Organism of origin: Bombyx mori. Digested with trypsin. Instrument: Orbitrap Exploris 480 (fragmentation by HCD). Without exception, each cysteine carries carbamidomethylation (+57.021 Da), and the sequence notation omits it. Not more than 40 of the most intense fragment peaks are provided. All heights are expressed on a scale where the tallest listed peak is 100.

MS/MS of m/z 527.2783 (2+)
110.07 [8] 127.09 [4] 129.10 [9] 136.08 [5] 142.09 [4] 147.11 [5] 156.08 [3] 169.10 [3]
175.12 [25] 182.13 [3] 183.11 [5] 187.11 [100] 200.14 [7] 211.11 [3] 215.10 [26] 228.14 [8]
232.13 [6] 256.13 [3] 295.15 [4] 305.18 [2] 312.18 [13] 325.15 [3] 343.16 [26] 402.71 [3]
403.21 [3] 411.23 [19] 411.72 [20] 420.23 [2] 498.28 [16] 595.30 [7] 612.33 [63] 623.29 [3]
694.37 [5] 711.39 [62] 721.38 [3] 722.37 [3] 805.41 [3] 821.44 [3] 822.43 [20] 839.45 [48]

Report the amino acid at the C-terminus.
Arginine, symbol R.

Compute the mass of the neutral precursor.
1052.542 Da, i.e. (m/z − 1.00728) × 2.

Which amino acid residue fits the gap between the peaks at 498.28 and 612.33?
A residue mass of 114.04, that of asparagine (N), matches the observed gap of 114.05.

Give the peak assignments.
m/z 110.07: immonium H
m/z 175.12: y1
m/z 187.11: a2
m/z 200.14: int(VQ-CO)
m/z 215.10: b2
m/z 228.14: int(VQ)
m/z 295.15: y2-NH3
m/z 312.18: y2
m/z 325.15: b3-H2O
m/z 343.16: b3
m/z 411.23: y7-H2O^2+
m/z 411.72: y7-NH3^2+
m/z 420.23: y7^2+
m/z 498.28: y4
m/z 595.30: y5-NH3
m/z 612.33: y5
m/z 694.37: y6-NH3
m/z 711.39: y6
m/z 821.44: y7-H2O
m/z 822.43: y7-NH3
m/z 839.45: y7

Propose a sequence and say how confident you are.
DVQVNSVHR
Conf.: 99%

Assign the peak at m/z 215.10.
m/z: 215.10 | Ion: b2 | Description: the first 2 residues (DV), charge 1+

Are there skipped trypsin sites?
Zero missed sites.